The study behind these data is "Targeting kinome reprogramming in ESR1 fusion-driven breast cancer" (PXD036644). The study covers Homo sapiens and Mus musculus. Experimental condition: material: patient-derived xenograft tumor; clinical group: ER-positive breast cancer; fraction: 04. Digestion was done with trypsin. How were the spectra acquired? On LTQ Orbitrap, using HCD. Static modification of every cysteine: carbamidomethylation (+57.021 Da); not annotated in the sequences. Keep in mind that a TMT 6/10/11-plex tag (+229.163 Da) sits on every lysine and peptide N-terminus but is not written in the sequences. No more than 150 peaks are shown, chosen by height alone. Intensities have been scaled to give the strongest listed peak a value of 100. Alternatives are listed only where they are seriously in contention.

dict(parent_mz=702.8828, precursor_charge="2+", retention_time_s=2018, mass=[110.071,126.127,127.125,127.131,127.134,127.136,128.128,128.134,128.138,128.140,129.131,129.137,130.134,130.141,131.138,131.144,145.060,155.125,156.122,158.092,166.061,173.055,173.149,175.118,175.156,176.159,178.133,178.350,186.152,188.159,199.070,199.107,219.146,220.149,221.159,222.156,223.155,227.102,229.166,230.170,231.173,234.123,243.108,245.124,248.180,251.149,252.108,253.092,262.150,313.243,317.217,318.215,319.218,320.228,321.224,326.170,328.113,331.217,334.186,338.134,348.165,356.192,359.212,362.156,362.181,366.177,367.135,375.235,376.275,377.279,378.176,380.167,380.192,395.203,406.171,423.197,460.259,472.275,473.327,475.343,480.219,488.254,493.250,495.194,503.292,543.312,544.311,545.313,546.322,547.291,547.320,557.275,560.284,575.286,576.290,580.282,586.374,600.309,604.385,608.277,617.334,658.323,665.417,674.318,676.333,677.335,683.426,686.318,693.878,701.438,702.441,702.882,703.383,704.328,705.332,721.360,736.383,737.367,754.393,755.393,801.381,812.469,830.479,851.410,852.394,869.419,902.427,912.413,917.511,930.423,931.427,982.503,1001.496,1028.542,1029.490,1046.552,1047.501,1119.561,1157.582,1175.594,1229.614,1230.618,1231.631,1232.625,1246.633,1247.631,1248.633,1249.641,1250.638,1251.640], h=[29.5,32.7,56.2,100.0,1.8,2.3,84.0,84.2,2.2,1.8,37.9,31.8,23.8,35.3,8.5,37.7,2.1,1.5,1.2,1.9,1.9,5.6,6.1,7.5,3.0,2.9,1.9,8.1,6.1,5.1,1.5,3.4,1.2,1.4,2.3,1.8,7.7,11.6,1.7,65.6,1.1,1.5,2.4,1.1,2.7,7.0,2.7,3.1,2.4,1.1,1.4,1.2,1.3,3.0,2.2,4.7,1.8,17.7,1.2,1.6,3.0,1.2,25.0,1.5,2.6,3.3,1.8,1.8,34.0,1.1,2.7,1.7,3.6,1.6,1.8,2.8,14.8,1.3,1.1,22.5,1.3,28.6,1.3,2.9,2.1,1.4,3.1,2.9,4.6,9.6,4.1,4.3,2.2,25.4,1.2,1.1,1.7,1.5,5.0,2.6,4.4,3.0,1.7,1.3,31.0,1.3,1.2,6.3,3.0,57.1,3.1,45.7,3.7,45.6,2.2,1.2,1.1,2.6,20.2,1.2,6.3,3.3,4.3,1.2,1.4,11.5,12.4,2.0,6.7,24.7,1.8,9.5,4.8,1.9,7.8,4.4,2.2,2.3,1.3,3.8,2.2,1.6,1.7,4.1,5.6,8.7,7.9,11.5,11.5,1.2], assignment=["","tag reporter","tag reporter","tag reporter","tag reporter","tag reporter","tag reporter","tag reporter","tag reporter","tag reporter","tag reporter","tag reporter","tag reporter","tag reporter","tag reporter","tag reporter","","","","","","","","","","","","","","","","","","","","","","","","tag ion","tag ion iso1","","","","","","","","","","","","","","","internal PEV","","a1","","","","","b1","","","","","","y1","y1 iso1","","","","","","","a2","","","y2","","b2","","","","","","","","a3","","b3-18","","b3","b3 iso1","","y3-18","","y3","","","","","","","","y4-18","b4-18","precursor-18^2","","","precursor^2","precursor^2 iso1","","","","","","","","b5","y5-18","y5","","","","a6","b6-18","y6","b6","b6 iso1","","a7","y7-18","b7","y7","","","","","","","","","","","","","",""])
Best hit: EESEPEVK
Probability correct: 0.95
Modifications: only the fixed ones
Molecular formula: C55[13C]8H103N11[15N]2O22
Monoisotopic mass: 1403.7550 Da
Intensity explained: 66%
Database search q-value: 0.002
Neutral mass: 1403.751 Da
Order taken from the database: E4-P5